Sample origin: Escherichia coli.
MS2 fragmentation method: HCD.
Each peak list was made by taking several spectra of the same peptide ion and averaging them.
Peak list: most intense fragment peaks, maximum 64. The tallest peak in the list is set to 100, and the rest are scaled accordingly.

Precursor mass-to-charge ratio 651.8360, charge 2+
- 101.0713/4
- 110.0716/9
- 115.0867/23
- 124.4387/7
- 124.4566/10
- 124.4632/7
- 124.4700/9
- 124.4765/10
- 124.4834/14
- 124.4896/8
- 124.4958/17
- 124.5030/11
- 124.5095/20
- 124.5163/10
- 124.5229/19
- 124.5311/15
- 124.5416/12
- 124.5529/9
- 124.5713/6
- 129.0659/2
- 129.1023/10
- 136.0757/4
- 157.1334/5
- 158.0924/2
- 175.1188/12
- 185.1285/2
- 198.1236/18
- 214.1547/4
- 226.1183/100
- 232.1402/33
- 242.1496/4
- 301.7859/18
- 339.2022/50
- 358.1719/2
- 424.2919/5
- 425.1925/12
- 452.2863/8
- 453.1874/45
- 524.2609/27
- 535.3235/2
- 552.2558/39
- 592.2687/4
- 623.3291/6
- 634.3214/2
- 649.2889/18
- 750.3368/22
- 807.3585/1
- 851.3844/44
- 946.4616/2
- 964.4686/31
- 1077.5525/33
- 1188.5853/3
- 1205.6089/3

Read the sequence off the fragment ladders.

Converting the precursor at m/z 651.8360 (2+) to neutral mass gives 1301.657 Da.

y series | from C-terminus | start H2O + H+ (19.018):
y1 175.1188: +156.1010 = R
y2 232.1402: +57.0214 = G
y(n) 592.2687: +360.1285 = residues left unassigned
y(n) 649.2889: +57.0202 = G
y(n) 750.3368: +101.0479 = T
y(n) 851.3844: +101.0476 = T
y(n) 964.4686: +113.0842 = L/I
y(n) 1077.5525: +113.0839 = L/I
y(n) 1205.6089: +128.0564 = Q
What is left from the last y ion to MH+: 97.06 = P

b series from the N-terminal end, starting value H+ (1.007):
b2 226.1183: +225.1110 = maybe P + Q; order not shown
b3 339.2022: +113.0839 = L/I
b4 452.2863: +113.0841 = L/I

Sequence with mass gaps: PQLLTTG<gap 360.1285>GR. Leu and Ile weigh the same, so both are written L.

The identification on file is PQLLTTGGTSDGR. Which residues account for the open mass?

Gap 360.1285 -> GTSD (360.128)
The whole peptide comes to 1301.658 Da, against 1301.657 measured.

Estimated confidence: 0.99
Annotated peaks:
101.07 → immonium Q
158.09 → y1-NH3+
175.12 → y1+
198.12 → a2+
214.15 → int(QL-CO)
226.12 → b2+
232.14 → y2+
242.15 → int(QL)
339.20 → b3+
424.29 → a4+
452.29 → b4+
535.32 → b5-H2O+
592.27 → y6+
649.29 → y7+
750.34 → y8+
851.38 → y9+
946.46 → y10-H2O+
964.47 → y10+
1077.55 → y11+
1188.59 → y12-NH3+
1205.61 → y12+